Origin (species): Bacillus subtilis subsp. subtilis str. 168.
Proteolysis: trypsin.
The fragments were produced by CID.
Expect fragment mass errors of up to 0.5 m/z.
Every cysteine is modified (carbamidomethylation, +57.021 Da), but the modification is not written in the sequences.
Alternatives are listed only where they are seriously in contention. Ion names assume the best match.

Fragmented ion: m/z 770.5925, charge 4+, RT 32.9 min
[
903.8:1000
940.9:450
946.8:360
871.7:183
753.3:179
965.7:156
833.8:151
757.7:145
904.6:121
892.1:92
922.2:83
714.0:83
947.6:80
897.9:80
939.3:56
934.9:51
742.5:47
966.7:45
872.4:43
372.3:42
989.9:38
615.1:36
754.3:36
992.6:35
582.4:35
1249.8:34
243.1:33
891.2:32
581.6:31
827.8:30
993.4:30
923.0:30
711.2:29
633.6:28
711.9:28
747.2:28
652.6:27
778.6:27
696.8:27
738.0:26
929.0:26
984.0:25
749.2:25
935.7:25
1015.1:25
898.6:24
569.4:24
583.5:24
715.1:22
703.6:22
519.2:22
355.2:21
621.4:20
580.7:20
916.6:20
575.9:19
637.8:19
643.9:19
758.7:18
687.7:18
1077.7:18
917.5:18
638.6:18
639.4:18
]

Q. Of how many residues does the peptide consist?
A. Residue count: 25.

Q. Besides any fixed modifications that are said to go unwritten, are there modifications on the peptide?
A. Modifications to report: none.

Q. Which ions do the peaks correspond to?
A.
714.0 y11^2
871.7 y13^2
922.2 y14^2
965.7 y15^2
1015.1 y16^2
833.8 y20^3
903.8 y22^3
946.8 y23^3
243.1 b2
372.3 b3
582.4 b5
355.2 b3-17
940.9 y23-18^3 or y23-17^3

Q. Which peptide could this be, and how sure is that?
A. NQEPLPKEDVSTWECTKEDCNGWTR
How sure: 99%

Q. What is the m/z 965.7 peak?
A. Identity of m/z 965.7: y15^2 - the last 15 residues (STWECTKEDCNGWTR), charge 2+.

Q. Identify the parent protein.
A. Uncharacterized protein YdjO (ydjO, O34759), residues 8 to 32.